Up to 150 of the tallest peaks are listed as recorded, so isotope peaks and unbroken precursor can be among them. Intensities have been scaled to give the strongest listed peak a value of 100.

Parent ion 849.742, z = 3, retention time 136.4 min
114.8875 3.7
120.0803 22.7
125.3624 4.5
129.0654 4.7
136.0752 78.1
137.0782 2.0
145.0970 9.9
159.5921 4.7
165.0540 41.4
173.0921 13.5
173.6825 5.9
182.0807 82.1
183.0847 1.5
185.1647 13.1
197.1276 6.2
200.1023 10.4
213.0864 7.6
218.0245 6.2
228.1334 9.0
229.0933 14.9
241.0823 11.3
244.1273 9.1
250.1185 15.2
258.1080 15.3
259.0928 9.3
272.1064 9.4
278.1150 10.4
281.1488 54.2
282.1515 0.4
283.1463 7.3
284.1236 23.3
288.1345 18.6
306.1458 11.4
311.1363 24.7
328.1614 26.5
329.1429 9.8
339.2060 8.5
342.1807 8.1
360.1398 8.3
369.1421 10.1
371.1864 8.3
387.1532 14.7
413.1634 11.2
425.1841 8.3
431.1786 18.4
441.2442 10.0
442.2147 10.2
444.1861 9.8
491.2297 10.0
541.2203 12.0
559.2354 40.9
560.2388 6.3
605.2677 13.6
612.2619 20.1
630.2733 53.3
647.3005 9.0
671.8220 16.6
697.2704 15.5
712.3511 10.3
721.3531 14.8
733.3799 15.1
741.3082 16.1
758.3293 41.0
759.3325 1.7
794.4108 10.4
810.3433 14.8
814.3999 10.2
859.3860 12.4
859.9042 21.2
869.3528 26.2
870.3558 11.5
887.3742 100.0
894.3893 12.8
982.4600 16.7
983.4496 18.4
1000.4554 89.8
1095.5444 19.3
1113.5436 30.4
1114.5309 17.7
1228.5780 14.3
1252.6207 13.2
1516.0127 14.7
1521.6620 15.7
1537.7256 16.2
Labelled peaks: {"182.0807": "y(1)", "281.1488": "y(2)", "173.0921": "b(2)", "431.1786": "b(4)", "559.2354": "b(5)", "630.2733": "b(6)", "758.3293": "b(7)", "887.3742": "b(8)", "1000.4554": "b(9)", "1113.5436": "b(10)", "284.1236": "b(3)-H2O", "413.1634": "b(4)-H2O", "541.2203": "b(5)-H2O", "612.2619": "b(6)-H2O", "741.3082": "b(7)-NH3", "869.3528": "b(8)-H2O", "1537.7256": "b(14)-NH3", "145.0970": "a(2)", "200.1023": "internal QA", "228.1334": "internal LN", "229.0933": "internal NN", "241.0823": "internal EE-H2O", "250.1185": "internal NY-CO", "258.1080": "internal EQ", "259.0928": "internal EE", "278.1150": "internal NY", "283.1463": "internal YF-CO", "288.1345": "internal FGT-H2O", "306.1458": "internal FGT", "311.1363": "internal YF", "328.1614": "internal QAQ", "329.1429": "internal EQA", "360.1398": "internal TEE", "369.1421": "internal EEQ-H2O", "387.1532": "internal EEQ", "425.1841": "internal NYF", "441.2442": "internal LNNV", "120.0803": "imm F", "136.0752": "imm Y", "137.0782": "imm Y M+1", "183.0847": "y(1) M+1", "282.1515": "y(2) M+1", "560.2388": "b(5) M+1", "759.3325": "b(7) M+1", "870.3558": "b(8)-H2O M+1"}
Peptide: ATEEQAQELLNNVNYFGTMLVY
Probability: 90%
Mods: none | Cleavages seen: 10 of 21 | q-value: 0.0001 | Taxon: Staphylococcus aureus | Neutral mass: 2546.204 Da | Termini: one end was not made by the enzyme

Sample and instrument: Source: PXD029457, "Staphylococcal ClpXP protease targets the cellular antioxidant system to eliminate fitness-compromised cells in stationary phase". In terms of species, the sample is from Staphylococcus aureus. Digestion protease: trypsin. Run on Orbitrap Fusion Lumos.